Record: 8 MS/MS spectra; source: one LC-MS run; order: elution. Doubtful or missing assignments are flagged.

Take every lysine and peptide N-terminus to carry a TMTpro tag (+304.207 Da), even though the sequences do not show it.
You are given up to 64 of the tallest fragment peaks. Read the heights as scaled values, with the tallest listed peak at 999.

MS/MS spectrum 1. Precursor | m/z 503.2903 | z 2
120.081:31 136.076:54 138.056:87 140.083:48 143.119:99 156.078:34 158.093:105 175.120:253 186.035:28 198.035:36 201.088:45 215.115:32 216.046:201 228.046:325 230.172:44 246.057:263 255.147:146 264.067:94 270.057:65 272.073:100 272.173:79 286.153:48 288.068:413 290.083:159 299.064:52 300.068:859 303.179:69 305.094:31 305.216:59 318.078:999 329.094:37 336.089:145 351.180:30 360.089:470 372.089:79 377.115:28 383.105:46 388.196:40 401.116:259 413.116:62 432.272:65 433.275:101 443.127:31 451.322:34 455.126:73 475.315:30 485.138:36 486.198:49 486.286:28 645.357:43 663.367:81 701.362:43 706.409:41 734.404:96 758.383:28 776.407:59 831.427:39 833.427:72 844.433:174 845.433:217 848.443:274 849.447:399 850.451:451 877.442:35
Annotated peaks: 175.120: y1 +R, 272.173: y2 +P, 663.367: b4, 734.404: b5 +A, 158.093: y1-NH3, 255.147: y2-NH3, 645.357: b4-H2O, 706.409: a5, 305.216: tag ion
Top candidate: PSSSAPR
Probability correct: 50%
Observed mass: 1004.566 Da

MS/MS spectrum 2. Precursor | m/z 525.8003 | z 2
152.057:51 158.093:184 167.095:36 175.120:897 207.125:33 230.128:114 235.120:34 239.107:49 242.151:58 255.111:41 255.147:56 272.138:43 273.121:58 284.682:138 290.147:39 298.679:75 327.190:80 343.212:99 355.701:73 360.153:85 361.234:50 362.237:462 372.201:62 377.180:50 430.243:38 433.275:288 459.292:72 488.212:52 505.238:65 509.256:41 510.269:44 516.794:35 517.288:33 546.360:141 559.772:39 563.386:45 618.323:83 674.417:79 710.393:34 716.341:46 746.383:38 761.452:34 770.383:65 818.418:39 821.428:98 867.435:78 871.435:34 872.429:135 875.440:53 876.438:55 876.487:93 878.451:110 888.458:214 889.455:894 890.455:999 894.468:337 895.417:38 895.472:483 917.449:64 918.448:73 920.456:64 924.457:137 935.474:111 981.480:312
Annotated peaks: -
Top candidate: unidentified
Observed mass: 1049.586 Da

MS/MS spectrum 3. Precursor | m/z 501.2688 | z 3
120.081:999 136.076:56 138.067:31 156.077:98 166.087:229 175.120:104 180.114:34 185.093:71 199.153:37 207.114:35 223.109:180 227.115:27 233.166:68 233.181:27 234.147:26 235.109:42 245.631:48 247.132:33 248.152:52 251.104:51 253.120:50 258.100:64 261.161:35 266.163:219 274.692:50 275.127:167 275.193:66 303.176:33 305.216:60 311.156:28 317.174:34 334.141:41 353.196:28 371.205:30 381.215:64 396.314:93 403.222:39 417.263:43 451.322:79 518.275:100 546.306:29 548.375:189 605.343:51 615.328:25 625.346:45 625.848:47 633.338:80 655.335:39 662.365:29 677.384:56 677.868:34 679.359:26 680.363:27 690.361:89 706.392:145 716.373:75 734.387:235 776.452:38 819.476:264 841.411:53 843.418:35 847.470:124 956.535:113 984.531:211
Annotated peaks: 175.120: y1 +R, 303.176: y2 +Q, 518.275: y4 +SQ, 655.335: y5 +H, 734.387: b3 +ENW, 847.470: b4 +L, 984.531: b5 +H, 716.373: b3-H2O, 706.392: a3, 819.476: a4, 956.535: a5, 305.216: tag ion
Top candidate: ENWLHSQQR
Probability correct: 95%
Bond coverage: 5 of 8
Observed mass: 1500.785 Da

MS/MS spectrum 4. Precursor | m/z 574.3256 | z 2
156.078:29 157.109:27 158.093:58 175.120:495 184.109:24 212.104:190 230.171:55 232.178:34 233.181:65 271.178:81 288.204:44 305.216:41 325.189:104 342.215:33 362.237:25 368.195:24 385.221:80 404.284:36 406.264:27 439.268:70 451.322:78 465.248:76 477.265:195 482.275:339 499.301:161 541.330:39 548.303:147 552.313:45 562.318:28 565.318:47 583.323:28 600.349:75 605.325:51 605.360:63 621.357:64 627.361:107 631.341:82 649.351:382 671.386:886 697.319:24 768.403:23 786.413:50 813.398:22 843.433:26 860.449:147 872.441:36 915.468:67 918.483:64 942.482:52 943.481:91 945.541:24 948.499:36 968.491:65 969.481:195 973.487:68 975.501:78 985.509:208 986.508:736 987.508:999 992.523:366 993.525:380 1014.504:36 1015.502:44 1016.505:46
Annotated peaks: 175.120: y1 +R, 288.204: y2 +L, 499.301: y4 +PN, 600.349: y5 +T, 671.386: y6 +A, 786.413: y7 +D, 362.237: b1 +G, 477.265: b2 +D, 548.303: b3 +A, 649.351: b4 +T, 860.449: b6 +PN, 157.109: y1-H2O, 158.093: y1-NH3, 271.178: y2-NH3, 385.221: y3-NH3, 482.275: y4-NH3, 583.323: y5-NH3, 768.403: y7-H2O, 631.341: b4-H2O, 621.357: a4, 565.318: prec-H2O^2, 184.109: internal PN-CO, 212.104: internal PN, 325.189: internal PNL, 305.216: tag ion
Top candidate: GDATPNLR
Probability correct: 99%
Bond coverage: 6 of 7
Observed mass: 1146.637 Da

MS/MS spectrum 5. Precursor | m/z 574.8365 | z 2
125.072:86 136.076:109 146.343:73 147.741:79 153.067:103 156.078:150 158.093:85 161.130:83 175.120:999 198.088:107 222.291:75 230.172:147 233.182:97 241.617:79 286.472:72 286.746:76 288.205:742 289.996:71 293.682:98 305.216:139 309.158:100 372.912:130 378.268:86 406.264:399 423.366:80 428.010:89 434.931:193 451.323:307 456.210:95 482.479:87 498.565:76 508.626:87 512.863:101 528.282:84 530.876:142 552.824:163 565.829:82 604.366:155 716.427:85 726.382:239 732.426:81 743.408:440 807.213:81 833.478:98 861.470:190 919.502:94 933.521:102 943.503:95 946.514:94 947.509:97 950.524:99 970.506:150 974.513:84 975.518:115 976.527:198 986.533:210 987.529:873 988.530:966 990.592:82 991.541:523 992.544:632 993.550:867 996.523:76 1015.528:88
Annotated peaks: 175.120: y1 +R, 288.205: y2 +L, 743.408: y6, 406.264: b1 +T, 604.366: b3 +PT, 732.426: b4 +Q, 861.470: b5 +E, 158.093: y1-NH3, 528.282: y4-NH3, 726.382: y6-NH3, 378.268: a1, 833.478: a5, 565.829: prec-H2O^2, 456.210: internal PTQE, 305.216: tag ion
Top candidate: TPTQELR
Probability correct: 65%
Observed mass: 1147.658 Da

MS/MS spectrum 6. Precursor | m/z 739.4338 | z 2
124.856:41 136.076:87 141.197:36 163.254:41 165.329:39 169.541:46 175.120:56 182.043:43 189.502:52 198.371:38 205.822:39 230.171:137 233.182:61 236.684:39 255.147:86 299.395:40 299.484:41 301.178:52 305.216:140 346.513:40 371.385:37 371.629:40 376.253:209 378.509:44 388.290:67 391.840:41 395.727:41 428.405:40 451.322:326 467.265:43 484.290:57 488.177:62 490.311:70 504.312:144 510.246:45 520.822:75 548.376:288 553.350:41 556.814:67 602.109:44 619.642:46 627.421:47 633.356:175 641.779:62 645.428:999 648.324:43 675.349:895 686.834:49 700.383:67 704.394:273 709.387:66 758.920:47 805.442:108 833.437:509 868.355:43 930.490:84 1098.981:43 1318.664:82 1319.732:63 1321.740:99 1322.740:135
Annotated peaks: 451.322: y1 +K, 548.376: y2 +P, 645.428: y3 +P, 376.253: b1 +A, 504.312: b2 +Q, 633.356: b3 +E, 704.394: b4 +A, 833.437: b5 +E, 930.490: b6 +P, 627.421: y3-H2O, 805.442: a5, 305.216: tag ion
Top candidate: AQEAEPPK
Probability correct: 99%
Bond coverage: 7 of 7
Observed mass: 1476.853 Da

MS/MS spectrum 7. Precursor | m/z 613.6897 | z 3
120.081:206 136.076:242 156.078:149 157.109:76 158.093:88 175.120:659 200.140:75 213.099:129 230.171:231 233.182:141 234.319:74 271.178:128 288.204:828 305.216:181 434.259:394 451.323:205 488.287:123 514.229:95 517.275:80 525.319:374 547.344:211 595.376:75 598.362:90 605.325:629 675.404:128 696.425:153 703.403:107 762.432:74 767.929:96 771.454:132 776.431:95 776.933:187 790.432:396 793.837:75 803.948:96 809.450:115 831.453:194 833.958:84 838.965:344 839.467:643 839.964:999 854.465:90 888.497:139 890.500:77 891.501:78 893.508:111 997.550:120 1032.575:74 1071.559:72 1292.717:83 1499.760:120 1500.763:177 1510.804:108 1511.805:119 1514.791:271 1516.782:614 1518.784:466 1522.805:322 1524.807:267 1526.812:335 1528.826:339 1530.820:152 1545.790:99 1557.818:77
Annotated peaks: 175.120: y1 +R, 288.204: y2 +L, 488.287: y4 +AE, 525.319: y6^2 +EK, 1292.717: y8 +QD, 703.403: y9^2 +L, 434.259: b1 +E, 547.344: b2 +L, 675.404: b3 +Q, 790.432: b4 +D, 776.431: b8^2, 157.109: y1-H2O, 158.093: y1-NH3, 271.178: y2-NH3, 762.432: a4, 305.216: tag ion
Top candidate: ELQDEKAELR
Probability correct: 99%
Bond coverage: 7 of 9
Observed mass: 1838.047 Da

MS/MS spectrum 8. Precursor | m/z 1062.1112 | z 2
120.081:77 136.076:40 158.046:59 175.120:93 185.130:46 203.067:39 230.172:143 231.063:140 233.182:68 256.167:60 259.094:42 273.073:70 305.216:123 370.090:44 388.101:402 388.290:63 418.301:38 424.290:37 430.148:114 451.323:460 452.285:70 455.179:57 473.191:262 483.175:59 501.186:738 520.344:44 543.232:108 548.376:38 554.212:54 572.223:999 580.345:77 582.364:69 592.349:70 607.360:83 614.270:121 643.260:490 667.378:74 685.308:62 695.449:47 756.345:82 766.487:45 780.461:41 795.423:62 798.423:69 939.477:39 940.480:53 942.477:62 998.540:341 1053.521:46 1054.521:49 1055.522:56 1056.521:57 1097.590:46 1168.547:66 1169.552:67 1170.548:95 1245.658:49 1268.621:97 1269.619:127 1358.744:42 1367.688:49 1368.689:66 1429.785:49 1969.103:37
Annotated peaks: 451.323: y1 +K, 582.364: y2 +M, 695.449: y3 +L, 766.487: y4 +A, 452.285: b1 +F, 580.345: b2 +Q, 667.378: b3 +S, 780.461: b4 +I, 1097.590: b7 +STE, 424.290: a1, 120.081: immonium F, 305.216: tag ion
Top candidate: FQSISTEFLALMK
Probability correct: 90%
Bond coverage: 9 of 12
Observed mass: 2122.208 Da

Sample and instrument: The biological source of the sample is Mus musculus. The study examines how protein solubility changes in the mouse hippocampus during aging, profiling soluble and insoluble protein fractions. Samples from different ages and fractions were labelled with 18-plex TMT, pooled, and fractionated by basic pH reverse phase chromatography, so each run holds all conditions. Hippocampal tissue fractions run on short gels, in-gel trypsin digestion, TMT18-plex labelling, pooled, basic pH RP fractionation, nano C18 90 min gradient LC-MS/MS on Orbitrap Exploris 480, data-dependent HCD. Sample details: run type: fraction series; material: hippocampus; fraction: 27. Protease for the digest: trypsin. Instrument: Orbitrap Exploris 480 (fragmentation by HCD).